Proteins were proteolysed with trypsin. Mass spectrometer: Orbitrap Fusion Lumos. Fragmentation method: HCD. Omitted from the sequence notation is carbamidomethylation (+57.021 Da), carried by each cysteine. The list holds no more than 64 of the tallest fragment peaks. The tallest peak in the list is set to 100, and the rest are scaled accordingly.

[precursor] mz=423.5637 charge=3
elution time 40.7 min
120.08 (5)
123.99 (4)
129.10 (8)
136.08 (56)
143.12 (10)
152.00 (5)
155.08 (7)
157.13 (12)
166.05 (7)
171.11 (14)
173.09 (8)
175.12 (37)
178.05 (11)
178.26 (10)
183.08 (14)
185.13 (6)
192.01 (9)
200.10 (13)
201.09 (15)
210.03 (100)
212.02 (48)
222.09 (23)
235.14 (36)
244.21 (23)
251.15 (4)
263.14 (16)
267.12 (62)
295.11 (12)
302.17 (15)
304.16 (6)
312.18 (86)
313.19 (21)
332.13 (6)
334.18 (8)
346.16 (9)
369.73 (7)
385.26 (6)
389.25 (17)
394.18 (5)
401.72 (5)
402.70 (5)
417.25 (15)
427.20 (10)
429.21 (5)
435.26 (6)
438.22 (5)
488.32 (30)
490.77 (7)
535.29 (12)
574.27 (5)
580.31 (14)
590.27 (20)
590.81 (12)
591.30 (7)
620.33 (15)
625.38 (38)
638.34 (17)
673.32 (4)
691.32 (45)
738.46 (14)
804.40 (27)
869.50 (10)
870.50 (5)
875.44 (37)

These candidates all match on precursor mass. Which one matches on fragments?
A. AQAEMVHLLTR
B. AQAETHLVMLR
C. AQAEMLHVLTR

Option: C; peptide: AQAEMLHVLTR.

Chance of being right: 99%
Annotation: 625.38 is y5, 175.12 is y1, 488.32 is y4, 313.19 is y5++, 389.25 is y3, 738.46 is y6, 183.08 is b2-NH3, 200.10 is b2, 535.29 is y9++, 590.81 is y10-NH3++, 869.50 is y7, 490.77 is y8-H2O++, 369.73 is y6++, 332.13 is int. AEM, 435.26 is y7++